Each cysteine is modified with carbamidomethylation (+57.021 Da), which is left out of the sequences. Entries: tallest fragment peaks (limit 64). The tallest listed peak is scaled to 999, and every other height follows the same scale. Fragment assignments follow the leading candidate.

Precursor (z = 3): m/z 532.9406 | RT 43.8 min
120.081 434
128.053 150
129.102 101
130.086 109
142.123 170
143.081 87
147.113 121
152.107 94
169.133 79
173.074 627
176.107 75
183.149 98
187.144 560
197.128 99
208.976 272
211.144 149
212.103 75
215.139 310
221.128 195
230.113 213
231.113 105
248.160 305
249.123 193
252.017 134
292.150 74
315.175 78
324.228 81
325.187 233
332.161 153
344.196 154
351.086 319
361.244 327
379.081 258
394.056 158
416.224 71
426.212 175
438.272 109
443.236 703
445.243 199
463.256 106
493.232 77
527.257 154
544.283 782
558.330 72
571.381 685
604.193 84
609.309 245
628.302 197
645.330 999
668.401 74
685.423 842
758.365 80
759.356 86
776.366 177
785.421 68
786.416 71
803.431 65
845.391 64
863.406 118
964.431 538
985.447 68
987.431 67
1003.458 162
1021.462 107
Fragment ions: {"230.11": "y(2)+", "443.24": "y(4)+", "544.28": "y(5)+", "645.33": "y(6)+", "776.37": "y(7)+", "863.41": "y(8)+", "1021.46": "y(10)+", "215.14": "b(2)+", "463.26": "b(4)+", "212.10": "y(2)-H2O+", "426.21": "y(4)-NH3+", "628.30": "y(6)-NH3+", "758.37": "y(7)-H2O+", "845.39": "y(8)-H2O+", "1003.46": "y(10)-H2O+", "197.13": "b(2)-H2O+", "344.20": "b(3)-H2O+", "445.24": "b(4)-H2O+", "558.33": "b(5)-H2O+", "803.43": "b(8)-H2O+", "187.14": "a(2)+", "221.13": "int(TF-CO)", "231.11": "int(TF-H2O)", "249.12": "int(TF)", "315.18": "int(TGR)", "416.22": "int(TTGR)", "120.08": "imm F"}
Candidate: LTFTIGTSMTTGRPN
Match confidence: 0.99
Next best: none found
Formula: C68H113N19O23S
Calculated monoisotopic mass: 1595.7977 Da
Precursor mass error: +1.4 ppm
Cleavages seen: 9 of 14
Source protein: Probable E3 ubiquitin-protein ligase DTX3 (DTX3, Q8N9I9)
Organism: Homo sapiens
Precursor neutral mass: 1595.800 Da

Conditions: The sample is from Homo sapiens. Fragmentation type: HCD.